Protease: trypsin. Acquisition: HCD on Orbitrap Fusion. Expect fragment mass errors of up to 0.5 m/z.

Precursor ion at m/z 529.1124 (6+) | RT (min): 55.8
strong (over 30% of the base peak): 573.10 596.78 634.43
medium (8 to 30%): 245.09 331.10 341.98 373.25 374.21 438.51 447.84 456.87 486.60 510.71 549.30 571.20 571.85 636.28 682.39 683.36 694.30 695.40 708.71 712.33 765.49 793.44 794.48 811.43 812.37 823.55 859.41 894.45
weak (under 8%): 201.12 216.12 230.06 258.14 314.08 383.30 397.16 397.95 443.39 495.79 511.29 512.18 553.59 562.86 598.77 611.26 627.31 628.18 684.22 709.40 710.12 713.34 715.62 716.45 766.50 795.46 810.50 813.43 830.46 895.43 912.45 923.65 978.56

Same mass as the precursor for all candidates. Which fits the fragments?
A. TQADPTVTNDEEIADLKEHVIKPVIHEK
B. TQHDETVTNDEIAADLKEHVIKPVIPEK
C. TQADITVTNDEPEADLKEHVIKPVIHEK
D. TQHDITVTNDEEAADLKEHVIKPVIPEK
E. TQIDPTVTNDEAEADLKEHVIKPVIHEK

B: TQHDETVTNDEIAADLKEHVIKPVIPEK.

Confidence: 99%
Fragment annotation:
230.06: b_2
258.14: y_2-H2O
341.98: y_6++
373.25: y_3
374.21: y_3 iso1
456.87: b_8++
549.30: y_14+++
571.20: b_10++
573.10: y_15+++
596.78: y_16+++
611.26: b_5
634.43: y_17+++
682.39: y_6
683.36: y_6 iso1
694.30: b_6-H2O
695.40: b_6-H2O iso1
712.33: b_6
713.34: b_6 iso1
765.49: y_13++
793.44: b_7-H2O or y_7-NH3
810.50: y_7
811.43: b_7
812.37: b_7 iso1
894.45: b_8-H2O or y_16++
912.45: b_8
923.65: y_8